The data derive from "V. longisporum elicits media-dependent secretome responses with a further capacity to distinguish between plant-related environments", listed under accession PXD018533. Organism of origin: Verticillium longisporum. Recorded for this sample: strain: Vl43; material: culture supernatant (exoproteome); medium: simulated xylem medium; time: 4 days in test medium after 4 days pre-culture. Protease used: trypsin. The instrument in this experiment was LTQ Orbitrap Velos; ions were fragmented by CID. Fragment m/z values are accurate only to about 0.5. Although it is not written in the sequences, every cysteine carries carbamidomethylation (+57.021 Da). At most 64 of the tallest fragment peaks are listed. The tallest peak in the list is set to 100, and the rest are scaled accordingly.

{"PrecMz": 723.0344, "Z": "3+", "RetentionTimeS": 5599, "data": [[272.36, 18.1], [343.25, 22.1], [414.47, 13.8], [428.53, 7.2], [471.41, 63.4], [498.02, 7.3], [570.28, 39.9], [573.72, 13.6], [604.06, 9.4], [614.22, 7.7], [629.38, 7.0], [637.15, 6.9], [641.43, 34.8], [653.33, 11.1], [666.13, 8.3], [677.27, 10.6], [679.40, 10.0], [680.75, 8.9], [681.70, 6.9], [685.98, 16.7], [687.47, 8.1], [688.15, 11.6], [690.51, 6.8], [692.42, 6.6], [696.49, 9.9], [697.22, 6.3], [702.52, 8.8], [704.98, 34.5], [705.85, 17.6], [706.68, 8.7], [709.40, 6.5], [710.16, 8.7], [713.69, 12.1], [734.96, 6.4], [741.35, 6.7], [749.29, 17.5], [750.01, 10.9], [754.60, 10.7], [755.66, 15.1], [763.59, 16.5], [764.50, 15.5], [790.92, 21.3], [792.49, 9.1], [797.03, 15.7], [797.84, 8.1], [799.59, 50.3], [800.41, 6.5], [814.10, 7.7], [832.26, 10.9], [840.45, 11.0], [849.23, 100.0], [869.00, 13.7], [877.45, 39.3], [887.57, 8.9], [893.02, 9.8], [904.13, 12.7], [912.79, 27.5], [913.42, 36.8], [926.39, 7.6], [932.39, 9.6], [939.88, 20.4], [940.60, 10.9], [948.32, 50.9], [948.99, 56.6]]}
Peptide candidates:
1) SHNVVINEEANYGVAVGAAPR | firm
Mass error: -0.2 ppm; Cleavages seen: 9 of 20; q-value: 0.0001; Observed mass: 2166.081 Da; Stretches of unproven order: S1-N7, A10-Y12, G13-V14, P20-R21
Fragment assignments:
- 272.36: y2
- 343.25: y3
- 414.47: y4
- 471.41: y5
- 570.28: y6
- 573.72: y12^2
- 641.43: y7
- 685.98: b12^2
- 702.52: y14^2
- 799.59: b15^2
- 849.23: b16^2
- 877.45: b17^2
- 904.13: b18-H2O^2
- 913.42: b18^2
- 948.32: b19^2